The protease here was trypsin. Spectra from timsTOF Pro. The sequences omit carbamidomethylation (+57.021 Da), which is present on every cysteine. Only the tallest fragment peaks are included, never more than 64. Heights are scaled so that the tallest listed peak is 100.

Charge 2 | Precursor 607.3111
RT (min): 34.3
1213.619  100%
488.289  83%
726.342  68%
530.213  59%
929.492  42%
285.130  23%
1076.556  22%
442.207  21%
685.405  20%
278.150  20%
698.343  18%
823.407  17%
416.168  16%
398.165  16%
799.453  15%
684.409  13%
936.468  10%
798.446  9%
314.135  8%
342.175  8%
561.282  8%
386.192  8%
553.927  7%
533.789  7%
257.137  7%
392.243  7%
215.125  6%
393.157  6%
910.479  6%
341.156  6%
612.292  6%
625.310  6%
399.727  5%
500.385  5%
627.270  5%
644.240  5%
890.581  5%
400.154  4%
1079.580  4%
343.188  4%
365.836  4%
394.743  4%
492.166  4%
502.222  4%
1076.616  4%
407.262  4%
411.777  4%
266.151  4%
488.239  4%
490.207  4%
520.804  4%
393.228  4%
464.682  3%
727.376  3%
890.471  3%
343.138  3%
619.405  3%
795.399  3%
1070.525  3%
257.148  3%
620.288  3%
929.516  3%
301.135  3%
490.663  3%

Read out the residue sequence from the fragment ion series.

In neutral form, the 2+ precursor at m/z 607.3111 has a mass of 1212.608 Da.

From the C-terminus, the y series, with water plus one proton (19.018) as its origin:
y2 278.150: +259.132 = possibly K + M
y4 488.289: +210.139 = possibly L/I + P
y6 684.409: +196.120 = possibly P + V
y7 798.446: +114.037 = N
y8 929.492: +131.046 = M
y9 1076.556: +147.064 = F
Interval from the last y ion to the full peptide (MH+): 137.06 = H

b ions: N-terminus first, starting mass one proton (1.007):
b2 285.130: +284.123 = possibly F + H
b3 416.168: +131.038 = M
b4 530.213: +114.045 = N
b5 627.270: +97.057 = P
b6 726.342: +99.072 = V
b7 823.407: +97.065 = P
MH+ - H2O - last b ion: 372.20 = an unassigned stretch

b 823.407 plus y 278.150 differs from the neutral mass plus two protons by 113.07 = L/I

Together the steps give HFMNPVPL(259.132 Da), with each open stretch written as its mass. Any L could be I.

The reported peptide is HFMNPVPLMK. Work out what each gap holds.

259.132: MK, 259.135 by calculation
Peptide mass: 1212.615 Da (calculated).

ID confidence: secure
Explained peaks: 257.137 is a2+, 278.150 is y2+, 285.130 is b2+, 314.135 is b5++, 343.138 is int(MNP), 393.157 is int(FMN), 398.165 is b3-H2O+, 399.727 is y7++, 407.262 is int(PVPL), 416.168 is b3+, 442.207 is int(MNPV), 488.289 is y4+, 490.207 is int(FMNP), 502.222 is a4+, 530.213 is b4+, 627.270 is b5+, 684.409 is y6+, 726.342 is b6+, 798.446 is y7+, 823.407 is b7+, 929.492 is y8+, 936.468 is b8+, 1076.556 is y9+, 1213.619 is p+